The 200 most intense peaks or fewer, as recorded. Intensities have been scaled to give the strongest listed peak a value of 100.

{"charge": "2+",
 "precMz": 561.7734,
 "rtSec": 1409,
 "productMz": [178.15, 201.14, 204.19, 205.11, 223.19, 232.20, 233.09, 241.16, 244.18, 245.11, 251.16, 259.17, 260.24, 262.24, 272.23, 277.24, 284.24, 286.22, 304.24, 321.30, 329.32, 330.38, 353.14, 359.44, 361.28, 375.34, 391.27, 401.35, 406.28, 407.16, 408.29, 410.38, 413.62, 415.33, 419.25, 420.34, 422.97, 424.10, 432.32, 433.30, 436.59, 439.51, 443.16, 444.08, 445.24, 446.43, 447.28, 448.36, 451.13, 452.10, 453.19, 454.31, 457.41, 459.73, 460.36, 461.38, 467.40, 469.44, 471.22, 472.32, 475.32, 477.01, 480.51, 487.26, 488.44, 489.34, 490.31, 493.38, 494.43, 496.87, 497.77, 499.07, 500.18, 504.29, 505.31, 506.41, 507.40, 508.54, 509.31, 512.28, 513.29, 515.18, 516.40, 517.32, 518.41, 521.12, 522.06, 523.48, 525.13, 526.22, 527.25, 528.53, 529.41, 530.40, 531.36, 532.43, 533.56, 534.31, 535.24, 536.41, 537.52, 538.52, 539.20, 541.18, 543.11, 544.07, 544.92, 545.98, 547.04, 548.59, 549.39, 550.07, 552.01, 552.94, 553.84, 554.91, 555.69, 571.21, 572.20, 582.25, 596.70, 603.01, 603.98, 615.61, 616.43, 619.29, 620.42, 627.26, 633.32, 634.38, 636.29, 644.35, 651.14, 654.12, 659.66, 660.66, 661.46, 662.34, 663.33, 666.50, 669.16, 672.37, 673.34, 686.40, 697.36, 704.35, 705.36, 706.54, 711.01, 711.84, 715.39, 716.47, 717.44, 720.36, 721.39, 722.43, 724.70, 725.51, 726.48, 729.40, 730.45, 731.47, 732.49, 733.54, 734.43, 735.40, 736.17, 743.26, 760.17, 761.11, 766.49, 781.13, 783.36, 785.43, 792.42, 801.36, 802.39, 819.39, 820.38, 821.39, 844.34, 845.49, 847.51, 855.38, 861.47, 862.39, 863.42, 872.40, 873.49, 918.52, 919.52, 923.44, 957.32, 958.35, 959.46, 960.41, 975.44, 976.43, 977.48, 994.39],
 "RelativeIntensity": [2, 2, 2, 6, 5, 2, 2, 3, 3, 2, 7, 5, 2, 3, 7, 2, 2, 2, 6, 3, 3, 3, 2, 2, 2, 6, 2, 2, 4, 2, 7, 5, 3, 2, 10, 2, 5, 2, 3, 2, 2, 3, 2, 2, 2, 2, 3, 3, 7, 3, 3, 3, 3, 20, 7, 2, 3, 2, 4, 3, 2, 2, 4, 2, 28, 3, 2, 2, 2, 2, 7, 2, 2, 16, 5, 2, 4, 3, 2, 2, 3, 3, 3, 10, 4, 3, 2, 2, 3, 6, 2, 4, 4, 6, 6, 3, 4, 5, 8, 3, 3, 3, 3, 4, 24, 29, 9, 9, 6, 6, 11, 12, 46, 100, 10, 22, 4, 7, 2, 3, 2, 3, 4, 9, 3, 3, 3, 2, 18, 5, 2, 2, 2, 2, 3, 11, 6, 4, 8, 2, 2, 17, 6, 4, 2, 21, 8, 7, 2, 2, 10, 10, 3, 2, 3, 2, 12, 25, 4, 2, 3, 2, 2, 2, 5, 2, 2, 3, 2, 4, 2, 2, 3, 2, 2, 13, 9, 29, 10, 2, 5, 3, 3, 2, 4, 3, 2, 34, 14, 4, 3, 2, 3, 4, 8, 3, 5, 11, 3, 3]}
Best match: FGVDAENKDK, 0.99
Chemical formula: C48H75N13O18
Calculated mass: 1121.5353 Da
Explained intensity: 30%
Cleavages seen: 8 of 9
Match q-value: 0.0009
Neutral mass: 1121.532 Da
Order taken from the database: N7-K8
Labelled peaks: y(4) 504.29; y(5) 633.32; y(6) 704.35; y(7) 819.39; y(8)++ 459.73; y(9) 975.44; y(9)++ 488.44; b(2) 205.11; b(3) 304.24; b(4) 419.25; b(6) 619.29; b(8) 861.47; b(9) 976.43; y(7)-H2O 801.36; b(7)-H2O 715.39; b(8)-NH3 844.34; b(9)-NH3 959.46; parent-H2O++ 552.94; b(4) iso1 420.34; y(4) iso1 505.31; y(5) iso1 634.38; y(7) iso1 820.38; b(8)-NH3 iso1 845.49; b(8) iso1 862.39; b(9)-NH3 iso1 960.41; b(9) iso1 977.48

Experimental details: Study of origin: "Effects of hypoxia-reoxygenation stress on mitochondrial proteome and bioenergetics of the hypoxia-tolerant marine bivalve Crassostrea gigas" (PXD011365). This one is from Magallana gigas. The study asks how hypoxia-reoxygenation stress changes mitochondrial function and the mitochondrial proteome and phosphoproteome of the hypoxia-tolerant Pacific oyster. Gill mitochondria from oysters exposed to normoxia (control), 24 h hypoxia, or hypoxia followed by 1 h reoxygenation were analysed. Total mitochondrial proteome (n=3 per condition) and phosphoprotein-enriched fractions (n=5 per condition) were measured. Proteins were proteolysed with trypsin. Fragmentation method: CID. Expect fragment mass errors of up to 0.5 m/z.